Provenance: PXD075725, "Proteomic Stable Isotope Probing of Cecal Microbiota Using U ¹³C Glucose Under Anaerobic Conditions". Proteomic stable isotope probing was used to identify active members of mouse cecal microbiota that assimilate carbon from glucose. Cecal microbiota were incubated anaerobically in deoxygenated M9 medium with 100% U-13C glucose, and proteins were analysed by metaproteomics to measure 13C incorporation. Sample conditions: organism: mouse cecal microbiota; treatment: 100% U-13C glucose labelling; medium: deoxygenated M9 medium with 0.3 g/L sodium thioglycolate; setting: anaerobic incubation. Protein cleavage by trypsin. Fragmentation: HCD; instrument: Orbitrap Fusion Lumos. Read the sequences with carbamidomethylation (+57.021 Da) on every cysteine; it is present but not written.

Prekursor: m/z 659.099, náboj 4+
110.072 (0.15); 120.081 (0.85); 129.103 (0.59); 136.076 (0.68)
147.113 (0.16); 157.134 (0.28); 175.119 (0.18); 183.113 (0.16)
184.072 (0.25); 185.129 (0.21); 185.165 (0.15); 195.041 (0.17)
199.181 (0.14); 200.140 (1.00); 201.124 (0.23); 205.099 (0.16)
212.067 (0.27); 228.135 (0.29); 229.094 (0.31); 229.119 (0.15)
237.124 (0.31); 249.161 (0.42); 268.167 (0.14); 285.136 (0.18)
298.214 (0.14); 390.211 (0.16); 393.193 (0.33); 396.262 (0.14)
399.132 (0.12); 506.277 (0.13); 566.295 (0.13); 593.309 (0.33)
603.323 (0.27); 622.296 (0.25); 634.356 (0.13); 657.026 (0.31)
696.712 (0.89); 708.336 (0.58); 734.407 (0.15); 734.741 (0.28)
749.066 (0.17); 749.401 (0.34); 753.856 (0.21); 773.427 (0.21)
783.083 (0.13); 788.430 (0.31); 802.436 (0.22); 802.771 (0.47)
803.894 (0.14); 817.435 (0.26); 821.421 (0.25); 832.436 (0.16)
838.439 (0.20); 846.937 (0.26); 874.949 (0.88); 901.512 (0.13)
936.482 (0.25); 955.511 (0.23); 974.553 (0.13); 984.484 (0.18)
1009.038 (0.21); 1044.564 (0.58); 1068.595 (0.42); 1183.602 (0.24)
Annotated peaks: 175.119: y1, 393.193: y3, 506.277: y4, 593.309: y5, 708.336: y6, 821.421: y7, 984.484: y8, 846.937: y15++, 1044.564: y19++, 696.712: y19+++, 734.407: y20+++, 802.436: y22+++, 229.094: b2, 212.067: b2-NH3, 268.167: int IPG, 396.262: int PGIK, 120.081: immonium F, 136.076: immonium Y, 734.741: y20+++ 13C, 802.771: y22+++ 13C
Peptide call: NNGFIPGIKPGKPTVEYLDSIMSR
Confidence: probable
Alternatives: none close
Modifications: none
Molecular formula: C118H189N31O35S
Matched intensity: 39%
Bond coverage: 11 of 23
Measured neutral mass: 2632.367 Da